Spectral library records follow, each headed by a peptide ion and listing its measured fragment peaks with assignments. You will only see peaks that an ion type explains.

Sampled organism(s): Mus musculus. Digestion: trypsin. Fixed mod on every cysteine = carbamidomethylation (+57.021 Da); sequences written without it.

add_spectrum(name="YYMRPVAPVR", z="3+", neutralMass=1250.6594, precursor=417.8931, peak_mz=[136.076,175.119,186.123,299.137,354.213,371.240,397.755,442.277,451.211,463.273,544.805,638.397], int=[100,23,4,15,3,8,5,4,5,41,54,23], assignment=["immonium Y","y1","y3^2+","a2","y3-NH3","y3","y7^2+","y4","internal YMR","y8^2+","y9^2+","y6"])
How sure: firm, 99%